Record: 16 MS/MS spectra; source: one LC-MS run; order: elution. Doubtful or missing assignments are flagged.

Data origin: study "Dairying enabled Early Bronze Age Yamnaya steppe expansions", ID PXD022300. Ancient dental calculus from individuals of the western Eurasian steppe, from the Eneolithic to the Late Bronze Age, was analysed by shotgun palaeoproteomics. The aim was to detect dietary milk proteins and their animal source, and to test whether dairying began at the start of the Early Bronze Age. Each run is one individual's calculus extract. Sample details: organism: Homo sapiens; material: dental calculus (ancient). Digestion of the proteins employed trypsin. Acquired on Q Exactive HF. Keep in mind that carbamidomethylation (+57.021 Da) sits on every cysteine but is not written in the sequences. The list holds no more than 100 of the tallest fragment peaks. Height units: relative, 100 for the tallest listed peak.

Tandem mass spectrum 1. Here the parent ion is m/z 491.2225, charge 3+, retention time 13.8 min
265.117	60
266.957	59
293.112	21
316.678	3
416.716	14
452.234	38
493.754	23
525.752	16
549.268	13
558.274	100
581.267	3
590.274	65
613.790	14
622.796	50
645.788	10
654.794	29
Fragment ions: 316.678 is y(5)++, 416.716 is y(7)++ +AE, 452.234 is y(8)++ +A, 525.752 is y(9)++ +M[Oxidation], 590.274 is y(10)++ +E, 654.794 is y(11)++ +E, 293.112 is b(2)+ +YE, 493.754 is y(9)-CH4SO++, 558.274 is y(10)-CH4SO++, 581.267 is y(10)-H2O++, 622.796 is y(11)-CH4SO++, 645.788 is y(11)-H2O++, 265.117 is a(2)+
Sequence: YEEM[Oxidation]AAEAERTR, 0.99
Measured neutral mass: 1470.646 Da

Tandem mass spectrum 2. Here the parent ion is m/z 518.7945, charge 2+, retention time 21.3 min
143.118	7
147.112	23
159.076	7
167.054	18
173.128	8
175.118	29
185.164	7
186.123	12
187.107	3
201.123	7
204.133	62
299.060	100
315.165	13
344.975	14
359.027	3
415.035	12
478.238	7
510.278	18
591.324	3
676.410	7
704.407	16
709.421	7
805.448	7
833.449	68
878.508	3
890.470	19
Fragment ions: 147.112 is y(1)+ +K, 204.133 is y(2)+ +G, 878.508 is y(7)+, 159.076 is b(2)+ +SA, 478.238 is b(4)+ +YR, 591.324 is b(5)+ +I, 704.407 is b(6)+ +I, 833.449 is b(7)+ +E, 890.470 is b(8)+ +G, 186.123 is y(2)-H2O+, 187.107 is y(2)-NH3+, 315.165 is y(3)-H2O+, 676.410 is a(6)+, 805.448 is a(7)+, 510.278 is p-NH3++
Sequence: SAYRIIEGK, 0.99
Measured neutral mass: 1035.574 Da

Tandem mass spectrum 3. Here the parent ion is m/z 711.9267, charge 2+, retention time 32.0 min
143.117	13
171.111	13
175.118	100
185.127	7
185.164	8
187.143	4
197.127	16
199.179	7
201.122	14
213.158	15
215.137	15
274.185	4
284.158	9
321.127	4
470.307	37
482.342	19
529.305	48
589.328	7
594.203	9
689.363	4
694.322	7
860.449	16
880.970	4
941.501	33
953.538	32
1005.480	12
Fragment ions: 175.118 is y(1)+ +R, 274.185 is y(2)+ +V, 470.307 is y(4)+ +PV, 941.501 is y(9)+, 213.158 is b(2)+ +VL, 482.342 is b(4)+ +LR, 953.538 is b(9)+, 185.164 is a(2)+, 197.127 is int(PV)
Sequence: VLLRPSGTEPVVR, 0.90
Measured neutral mass: 1421.839 Da

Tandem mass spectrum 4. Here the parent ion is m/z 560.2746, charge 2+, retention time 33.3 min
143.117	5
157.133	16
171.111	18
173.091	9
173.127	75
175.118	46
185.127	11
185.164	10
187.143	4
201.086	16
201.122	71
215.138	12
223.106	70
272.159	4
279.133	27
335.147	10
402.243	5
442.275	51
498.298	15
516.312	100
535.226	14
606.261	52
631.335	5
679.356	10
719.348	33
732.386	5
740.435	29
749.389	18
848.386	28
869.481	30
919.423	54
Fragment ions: 175.118 is y(1)+ +R, 335.147 is y(2)+ +C, 535.226 is y(4)+ +AE, 606.261 is y(5)+ +A, 719.348 is y(6)+ +L, 848.386 is y(7)+ +E, 919.423 is y(8)+ +A, 201.122 is b(2)+ +SL, 272.159 is b(3)+ +A, 173.127 is a(2)+, 157.133 is int(LA-CO), 173.091 is int(AE-CO), 185.127 is int(LA), 201.086 is int(AE)
Sequence: SLAELAAECR, 0.99
Measured neutral mass: 1118.535 Da

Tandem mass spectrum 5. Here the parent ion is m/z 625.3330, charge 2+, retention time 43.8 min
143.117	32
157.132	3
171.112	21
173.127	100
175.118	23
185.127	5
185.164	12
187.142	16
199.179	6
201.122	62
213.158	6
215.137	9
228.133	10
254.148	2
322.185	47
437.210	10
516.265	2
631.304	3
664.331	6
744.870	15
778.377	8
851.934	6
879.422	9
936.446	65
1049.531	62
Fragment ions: 175.118 is y(1)+ +R, 322.185 is y(2)+ +F, 437.210 is y(3)+ +D, 664.331 is y(5)+ +NI, 778.377 is y(6)+ +N, 879.422 is y(7)+ +T, 936.446 is y(8)+ +G, 1049.531 is y(9)+ +L, 201.122 is b(2)+ +TV, 516.265 is y(9)-H2O++, 173.127 is a(2)+, 143.117 is int(LG-CO), 171.112 is int(LG), 185.164 is int(VL-CO), 213.158 is int(VL), 228.133 is int(NI)
Sequence: TVLGTNNIDFR, 0.99
Measured neutral mass: 1248.651 Da

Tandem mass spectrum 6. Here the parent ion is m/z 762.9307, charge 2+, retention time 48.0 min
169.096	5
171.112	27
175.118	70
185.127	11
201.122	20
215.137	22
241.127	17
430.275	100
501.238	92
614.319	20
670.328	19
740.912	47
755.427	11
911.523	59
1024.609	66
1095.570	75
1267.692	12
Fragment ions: 175.118 is y(1)+ +R, 430.275 is y(4)+ +LAA, 911.523 is y(9)+, 1024.609 is y(10)+ +L, 1267.692 is y(12)+ +QD, 501.238 is b(4)+, 614.319 is b(5)+ +L, 1095.570 is b(10)+, 241.127 is b(2)-NH3+, 169.096 is int(PA), 171.112 is int(AV), 185.127 is int(LA)
Sequence: TRQDLPAVVDLAAR, 0.90
Measured neutral mass: 1523.847 Da

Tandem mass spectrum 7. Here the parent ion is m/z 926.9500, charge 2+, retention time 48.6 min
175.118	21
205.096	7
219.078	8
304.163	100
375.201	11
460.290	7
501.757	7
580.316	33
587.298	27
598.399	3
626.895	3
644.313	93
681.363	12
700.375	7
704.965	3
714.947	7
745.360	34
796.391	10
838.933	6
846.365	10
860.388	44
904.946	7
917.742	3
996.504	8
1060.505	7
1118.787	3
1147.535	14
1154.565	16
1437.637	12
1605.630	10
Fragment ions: 175.118 is y(1)+ +R, 644.313 is y(6)+, 745.360 is y(7)+ +T, 860.388 is y(8)+ +D, 1060.505 is y(10)+ +SL, 1147.535 is y(11)+ +S, 205.096 is b(2)+ +FG, 304.163 is b(3)+ +V, 580.316 is y(6)-CH4SO+, 681.363 is y(7)-CH4SO+, 796.391 is y(8)-CH4SO+, 996.504 is y(10)-CH4SO+, 1154.565 is y(12)-CH4SO+, 219.078 is int(AM[Oxidation])
Sequence: FGVIAM[Oxidation]ASSLDTPGPM[Oxidation]AR, 0.85; alternatively other, 0.15
Measured neutral mass: 1851.885 Da

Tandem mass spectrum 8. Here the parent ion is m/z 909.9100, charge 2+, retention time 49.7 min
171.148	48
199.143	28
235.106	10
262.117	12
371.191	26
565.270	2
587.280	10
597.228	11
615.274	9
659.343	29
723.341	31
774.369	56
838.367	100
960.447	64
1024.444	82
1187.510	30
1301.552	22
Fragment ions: 565.270 is y(5)+, 723.341 is y(7)+ +GT, 838.367 is y(8)+ +D, 1024.444 is y(9)+ +W, 1187.510 is y(10)+ +Y, 1301.552 is y(11)+ +N, 199.143 is b(2)+ +VV, 371.191 is b(4)+ +GD, 659.343 is y(7)-CH4SO+, 774.369 is y(8)-CH4SO+, 960.447 is y(9)-CH4SO+, 615.274 is b(6)-NH3+, 171.148 is a(2)+, 262.117 is int(FN)
Sequence: VVGDFNYWDGTATAM[Oxidation]R, 0.99
Measured neutral mass: 1817.805 Da

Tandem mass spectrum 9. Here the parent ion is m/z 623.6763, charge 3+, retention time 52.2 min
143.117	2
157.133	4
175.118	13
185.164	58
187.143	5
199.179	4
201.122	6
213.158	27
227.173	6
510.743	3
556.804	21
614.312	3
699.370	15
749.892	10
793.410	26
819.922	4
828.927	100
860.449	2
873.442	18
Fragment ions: 175.118 is y(1)+ +R, 556.804 is y(9)++, 614.312 is y(10)++ +D, 699.370 is y(12)++ +GL, 749.892 is y(13)++ +T, 793.410 is y(14)++ +S, 828.927 is y(15)++ +A, 213.158 is b(2)+ +VI, 819.922 is y(15)-H2O++, 185.164 is a(2)+
Sequence: VIASTGLDLEPEELARR, 0.90
Measured neutral mass: 1868.007 Da

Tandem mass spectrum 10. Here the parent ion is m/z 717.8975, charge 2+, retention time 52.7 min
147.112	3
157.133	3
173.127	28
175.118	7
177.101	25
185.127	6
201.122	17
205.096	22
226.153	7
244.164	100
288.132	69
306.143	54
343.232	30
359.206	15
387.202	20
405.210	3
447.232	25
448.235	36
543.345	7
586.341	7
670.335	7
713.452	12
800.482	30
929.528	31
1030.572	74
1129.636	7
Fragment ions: 147.112 is y(1)+ +K, 244.164 is y(2)+ +P, 343.232 is y(3)+ +V, 929.528 is y(9)+, 1030.572 is y(10)+ +T, 1129.636 is y(11)+ +V, 205.096 is b(2)+ +GF, 306.143 is b(3)+ +T, 405.210 is b(4)+ +V, 226.153 is y(2)-H2O+, 288.132 is b(3)-H2O+, 387.202 is b(4)-H2O+, 177.101 is a(2)+, 173.127 is int(TV-CO), 201.122 is int(TV)
Sequence: GFTVTDSGITIVPK, 0.99
Measured neutral mass: 1433.780 Da

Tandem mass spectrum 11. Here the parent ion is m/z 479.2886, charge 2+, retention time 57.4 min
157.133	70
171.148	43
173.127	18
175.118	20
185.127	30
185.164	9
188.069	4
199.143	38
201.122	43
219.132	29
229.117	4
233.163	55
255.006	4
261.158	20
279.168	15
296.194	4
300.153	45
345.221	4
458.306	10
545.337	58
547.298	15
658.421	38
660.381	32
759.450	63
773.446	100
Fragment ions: 175.118 is y(1)+ +R, 345.221 is y(3)+ +IG, 458.306 is y(4)+ +L, 545.337 is y(5)+ +S, 658.421 is y(6)+ +L, 773.446 is y(7)+ +D, 185.127 is b(2)+ +AL, 300.153 is b(3)+ +D, 157.133 is a(2)+, 173.127 is int(LS-CO), 201.122 is int(LS), 229.117 is int(LD)
Sequence: ALDLSLIGR, 0.99
Measured neutral mass: 956.563 Da

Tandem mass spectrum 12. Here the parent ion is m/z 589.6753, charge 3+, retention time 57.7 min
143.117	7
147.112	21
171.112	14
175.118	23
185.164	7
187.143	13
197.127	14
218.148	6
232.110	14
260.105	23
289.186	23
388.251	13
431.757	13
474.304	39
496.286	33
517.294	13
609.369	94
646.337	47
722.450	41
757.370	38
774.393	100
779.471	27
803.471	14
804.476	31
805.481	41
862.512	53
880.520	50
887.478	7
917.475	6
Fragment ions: 147.112 is y(1)+ +K, 218.148 is y(2)+ +A, 289.186 is y(3)+ +A, 388.251 is y(4)+ +V, 517.294 is y(5)+ +E, 646.337 is y(6)+ +E, 774.393 is y(7)+ +Q, 887.478 is y(8)+ +I, 496.286 is b(4)+, 609.369 is b(5)+ +I, 722.450 is b(6)+ +L, 779.471 is b(7)+ +G, 880.520 is b(8)+ +T, 757.370 is y(7)-NH3+, 175.118 is b(3)-H2O++, 862.512 is b(8)-H2O+, 431.757 is b(8)-H2O++, 143.117 is int(LG-CO), 171.112 is int(LG)
Sequence: LRPEILGTIQEEVAAK, 0.99
Measured neutral mass: 1766.004 Da

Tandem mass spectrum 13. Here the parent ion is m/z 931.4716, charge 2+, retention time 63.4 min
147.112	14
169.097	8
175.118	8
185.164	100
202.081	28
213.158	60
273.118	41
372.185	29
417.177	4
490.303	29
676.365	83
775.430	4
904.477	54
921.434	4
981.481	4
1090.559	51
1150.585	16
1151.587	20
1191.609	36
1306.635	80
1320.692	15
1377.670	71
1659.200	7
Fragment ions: 147.112 is y(1)+ +K, 490.303 is y(4)+ +MVI, 676.365 is y(6)+ +GE, 775.430 is y(7)+ +V, 904.477 is y(8)+ +E, 1090.559 is y(9)+ +W, 1191.609 is y(10)+ +T, 1306.635 is y(11)+ +D, 1377.670 is y(12)+ +A, 213.158 is b(2)+ +IV, 185.164 is a(2)+, 202.081 is int(SN), 273.118 is int(SNA), 372.185 is int(VSNA), 417.177 is int(TWE)
Sequence: IVSNAADTWEVGEMVIK, 0.99
Measured neutral mass: 1860.929 Da

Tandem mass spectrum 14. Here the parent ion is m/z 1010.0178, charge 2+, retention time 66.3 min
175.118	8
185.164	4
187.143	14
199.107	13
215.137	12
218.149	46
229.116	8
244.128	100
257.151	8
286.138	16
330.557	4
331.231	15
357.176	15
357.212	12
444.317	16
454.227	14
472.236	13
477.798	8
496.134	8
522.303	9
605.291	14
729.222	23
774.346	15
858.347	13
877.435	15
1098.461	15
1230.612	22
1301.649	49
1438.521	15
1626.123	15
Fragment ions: 218.149 is y(2)+ +AK, 331.231 is y(3)+ +I, 444.317 is y(4)+ +L, 1230.612 is y(11)+, 1301.649 is y(12)+ +A, 244.128 is b(3)+ +SGV, 357.212 is b(4)+ +I, 472.236 is b(5)+ +D, 454.227 is b(5)-H2O+, 229.116 is int(ID), 286.138 is int(VAD)
Sequence: SGVIDFVADDDEQAILIAK, 0.90
Measured neutral mass: 2018.021 Da

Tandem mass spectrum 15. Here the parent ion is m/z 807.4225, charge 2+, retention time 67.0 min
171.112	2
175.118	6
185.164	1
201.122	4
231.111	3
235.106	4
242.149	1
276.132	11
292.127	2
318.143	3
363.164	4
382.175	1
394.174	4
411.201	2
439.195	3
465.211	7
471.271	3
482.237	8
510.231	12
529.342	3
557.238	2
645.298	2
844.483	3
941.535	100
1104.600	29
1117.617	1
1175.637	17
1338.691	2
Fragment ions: 175.118 is y(1)+ +R, 844.483 is y(8)+, 941.535 is y(9)+ +P, 471.271 is y(9)++, 1104.600 is y(10)+ +Y, 1175.637 is y(11)+ +A, 1338.691 is y(12)+ +Y, 276.132 is b(3)+ +GAF, 439.195 is b(4)+ +Y, 510.231 is b(5)+ +A, 411.201 is a(4)+, 482.237 is a(5)+, 171.112 is int(GL), 201.122 is int(SI), 235.106 is int(YA), 382.175 is int(AFY)
Sequence: GAFYAYPSIEGLIGR, 0.90
Measured neutral mass: 1612.830 Da

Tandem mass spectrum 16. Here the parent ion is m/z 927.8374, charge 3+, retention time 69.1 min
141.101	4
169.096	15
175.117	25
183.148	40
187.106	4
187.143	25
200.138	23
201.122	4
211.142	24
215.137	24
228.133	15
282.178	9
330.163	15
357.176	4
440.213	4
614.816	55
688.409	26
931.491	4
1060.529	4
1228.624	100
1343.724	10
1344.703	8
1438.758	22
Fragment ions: 175.117 is y(1)+ +R, 688.409 is y(6)+, 931.491 is y(8)+ +EN, 1060.529 is y(9)+ +E, 1228.624 is y(11)+ +PA, 614.816 is y(11)++, 1438.758 is y(13)+ +PI, 215.137 is b(2)+ +TL, 330.163 is b(3)+ +D, 187.143 is a(2)+, 141.101 is int(PA-CO), 169.096 is int(PA), 183.148 is int(PL-CO), 211.142 is int(PL), 282.178 is int(PLA)
Sequence: TLDVGGDKPLAYLPIPAEENPFLGVR, 0.75; alternatively TLDVGGDKPLAYLPLPAEENPFLGVR, 0.15
Mass alone cannot separate the I and L versions.
Measured neutral mass: 2780.490 Da